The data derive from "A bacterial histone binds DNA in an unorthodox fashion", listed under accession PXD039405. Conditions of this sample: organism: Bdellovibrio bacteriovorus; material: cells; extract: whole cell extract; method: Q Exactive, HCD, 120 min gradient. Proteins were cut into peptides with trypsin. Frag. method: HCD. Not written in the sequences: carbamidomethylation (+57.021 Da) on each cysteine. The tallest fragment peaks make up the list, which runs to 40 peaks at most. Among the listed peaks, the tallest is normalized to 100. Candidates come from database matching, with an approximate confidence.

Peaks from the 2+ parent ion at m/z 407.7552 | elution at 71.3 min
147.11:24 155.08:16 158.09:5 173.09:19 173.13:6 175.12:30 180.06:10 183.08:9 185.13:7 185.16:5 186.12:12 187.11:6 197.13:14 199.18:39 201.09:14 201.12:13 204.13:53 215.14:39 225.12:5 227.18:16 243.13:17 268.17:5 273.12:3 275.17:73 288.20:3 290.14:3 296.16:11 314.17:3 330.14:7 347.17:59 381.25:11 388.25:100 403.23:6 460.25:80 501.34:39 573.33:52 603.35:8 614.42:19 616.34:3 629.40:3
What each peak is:
147.11 y1
204.13 y2
275.17 y3
388.25 y4
501.34 y5
614.42 y6
201.09 b2
314.17 b3
186.12 y2-H2O
187.11 y2-NH3
183.08 b2-H2O
296.16 b3-H2O
173.09 a2
185.13 int AL
199.18 int LI-CO
227.18 int LI
Candidates:
1. EALILAGK, very strong
Chemical formula: C37H67N9O11
Calculated monoisotopic mass: 813.4960 Da
Matched intensity: 52%
Cleavages seen: 6 of 7
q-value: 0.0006
Protein match: Transporter (B9G79_04070, A0A1Z3N5N6)
Observed mass: 813.496 Da